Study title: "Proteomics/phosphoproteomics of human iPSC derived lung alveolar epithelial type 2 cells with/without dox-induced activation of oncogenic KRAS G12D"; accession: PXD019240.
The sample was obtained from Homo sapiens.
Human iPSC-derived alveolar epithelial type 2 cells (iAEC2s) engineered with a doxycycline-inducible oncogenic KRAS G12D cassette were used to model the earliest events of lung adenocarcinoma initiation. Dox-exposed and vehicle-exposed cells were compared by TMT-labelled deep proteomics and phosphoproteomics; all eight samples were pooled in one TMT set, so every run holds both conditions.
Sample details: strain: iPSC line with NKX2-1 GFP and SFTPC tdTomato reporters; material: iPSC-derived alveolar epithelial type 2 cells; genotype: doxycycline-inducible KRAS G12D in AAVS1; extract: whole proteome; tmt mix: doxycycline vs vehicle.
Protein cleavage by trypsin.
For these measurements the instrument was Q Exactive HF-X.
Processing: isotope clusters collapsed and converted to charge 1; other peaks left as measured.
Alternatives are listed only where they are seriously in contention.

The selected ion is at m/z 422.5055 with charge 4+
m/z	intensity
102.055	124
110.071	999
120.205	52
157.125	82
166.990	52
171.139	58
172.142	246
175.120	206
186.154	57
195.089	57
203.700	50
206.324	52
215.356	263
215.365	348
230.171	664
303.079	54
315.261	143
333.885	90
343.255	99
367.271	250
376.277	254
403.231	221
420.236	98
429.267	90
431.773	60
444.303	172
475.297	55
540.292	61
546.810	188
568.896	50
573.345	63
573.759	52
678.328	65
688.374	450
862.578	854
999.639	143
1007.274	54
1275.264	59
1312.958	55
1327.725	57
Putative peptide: (+229.16)-ITEDHEK(+229.16)K(+229.16)
How sure: high
Elemental formula: C66[13C]12H130N15[15N]3O22
Mass error: +0.5 ppm
Intensity explained: 62%
Cleavages seen: 7 of 7
From protein: Ribosome production factor 2 homolog (RPF2, Q9H7B2)
Order not fixed by the main ion series: none
Assignments:
102.055	124	imm E
110.071	999	imm H
120.205	52	n/a
157.125	82	n/a
166.990	52	n/a
171.139	58	n/a
172.142	246	n/a
175.120	206	n/a
186.154	57	n/a
195.089	57	n/a
203.700	50	n/a
206.324	52	n/a
215.356	263	n/a
215.365	348	n/a
230.171	664	intact tag
303.079	54	n/a
315.261	143	a1
333.885	90	y4+++
343.255	99	b1
367.271	250	y2++
376.277	254	y1
403.231	221	n/a
420.236	98	n/a
429.267	90	n/a
431.773	60	n/a
444.303	172	b2
475.297	55	n/a
540.292	61	n/a
546.810	188	n/a
568.896	50	n/a
573.345	63	b3
573.759	52	n/a
678.328	65	n/a
688.374	450	b4
862.578	854	y3
999.639	143	y4
1007.274	54	n/a
1275.264	59	n/a
1312.958	55	n/a
1327.725	57	y7-NH3